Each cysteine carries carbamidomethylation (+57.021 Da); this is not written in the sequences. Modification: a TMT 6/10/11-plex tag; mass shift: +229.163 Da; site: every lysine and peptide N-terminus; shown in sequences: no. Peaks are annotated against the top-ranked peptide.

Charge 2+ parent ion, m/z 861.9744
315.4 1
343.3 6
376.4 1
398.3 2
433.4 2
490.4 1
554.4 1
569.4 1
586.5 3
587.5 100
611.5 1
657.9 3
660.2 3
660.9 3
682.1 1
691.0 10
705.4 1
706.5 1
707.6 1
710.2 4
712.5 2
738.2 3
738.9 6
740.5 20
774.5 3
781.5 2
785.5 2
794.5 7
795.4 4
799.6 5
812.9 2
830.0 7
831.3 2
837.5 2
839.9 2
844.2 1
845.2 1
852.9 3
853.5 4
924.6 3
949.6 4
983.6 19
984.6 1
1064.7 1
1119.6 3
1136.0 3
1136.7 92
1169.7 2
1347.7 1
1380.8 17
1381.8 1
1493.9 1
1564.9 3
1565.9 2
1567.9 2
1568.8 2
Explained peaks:
343.3  b1
376.4  y1
433.4  y2
490.4  y3
587.5  y4
691.0  y12^2+
712.5  a5
740.5  b5
799.6  y6
852.9  p-H2O^2+
924.6  b7
983.6  y8
984.6  y8 iso1
1119.6  b9-NH3
1136.7  b9
1380.8  y12
1381.8  y12 iso1
Sequence: LPNGEPSPDPGGK
Match probability: 99%
Precursor error: -0.7 ppm
Matched intensity: 75%
Bonds covered: 7 of 12
From protein: TSC22 domain family protein 4 (TSC22D4, Q9Y3Q8)
Protein positions: 43-55

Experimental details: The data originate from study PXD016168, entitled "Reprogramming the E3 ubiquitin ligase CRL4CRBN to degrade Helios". Sample species: Homo sapiens. Digestion was done with trypsin. Peptides were fragmented with CID and the spectra were recorded on Orbitrap Fusion Lumos. Fragment tolerance: 0.5 m/z.